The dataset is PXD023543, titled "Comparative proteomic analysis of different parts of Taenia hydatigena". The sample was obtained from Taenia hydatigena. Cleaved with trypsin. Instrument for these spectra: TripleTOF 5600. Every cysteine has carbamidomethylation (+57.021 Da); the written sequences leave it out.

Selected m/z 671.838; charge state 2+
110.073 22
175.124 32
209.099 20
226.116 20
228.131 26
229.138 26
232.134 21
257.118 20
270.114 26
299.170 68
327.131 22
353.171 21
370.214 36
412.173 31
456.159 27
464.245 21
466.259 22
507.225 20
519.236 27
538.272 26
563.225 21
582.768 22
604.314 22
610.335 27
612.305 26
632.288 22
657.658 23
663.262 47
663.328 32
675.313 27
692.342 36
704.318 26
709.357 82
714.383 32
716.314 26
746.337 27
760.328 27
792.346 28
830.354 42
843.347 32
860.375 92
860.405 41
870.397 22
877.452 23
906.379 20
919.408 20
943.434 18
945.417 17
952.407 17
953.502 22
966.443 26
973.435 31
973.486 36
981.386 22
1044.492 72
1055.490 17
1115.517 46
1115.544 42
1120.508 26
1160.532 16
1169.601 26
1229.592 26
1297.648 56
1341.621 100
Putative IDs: {"INAAINADEQQR": 0.99}
Chemical formula: C54H91N19O21
Monoisotopic mass: 1341.6637 Da
Intensity explained: 27%
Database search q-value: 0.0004
Order not fixed by the main ion series: D8-R12
Fragment matches: 860.375 = y7; 1044.492 = y9; 299.170 = b3; 1115.544 = y10; 370.214 = b4; 973.486 = y8; 663.328 = p-NH3^2; 843.347 = y7-NH3; 675.313 = y5; 746.337 = y6; 228.131 = b2; 1229.592 = y11; 466.259 = b5-NH3